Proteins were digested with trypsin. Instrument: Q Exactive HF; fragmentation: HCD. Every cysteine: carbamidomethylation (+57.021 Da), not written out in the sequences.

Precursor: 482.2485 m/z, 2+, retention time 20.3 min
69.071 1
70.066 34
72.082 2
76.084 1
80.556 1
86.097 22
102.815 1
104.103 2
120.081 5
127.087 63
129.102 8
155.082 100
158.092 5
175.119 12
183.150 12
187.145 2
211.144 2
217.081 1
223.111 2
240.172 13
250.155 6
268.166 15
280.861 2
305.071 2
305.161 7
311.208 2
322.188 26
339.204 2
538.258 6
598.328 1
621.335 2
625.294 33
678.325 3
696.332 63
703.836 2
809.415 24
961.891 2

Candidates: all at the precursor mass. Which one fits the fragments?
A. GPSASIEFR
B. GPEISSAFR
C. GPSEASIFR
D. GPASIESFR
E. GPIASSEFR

E, GPIASSEFR.

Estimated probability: 99%
Annotation: 70.066 [imm P], 86.097 [imm L/I], 120.081 [imm F], 127.087 [a(2)], 155.082 [b(2)], 158.092 [y(1)-NH3], 175.119 [y(1)], 183.150 [int(PI-CO)], 211.144 [int(PI)], 217.081 [int(SE)], 240.172 [a(3)], 250.155 [b(3)-H2O], 268.166 [b(3)], 305.161 [y(2)-NH3], 311.208 [a(4)], 322.188 [y(2)], 339.204 [b(4)], 538.258 [y(4)], 625.294 [y(5)], 678.325 [y(6)-H2O], 696.332 [y(6)], 809.415 [y(7)]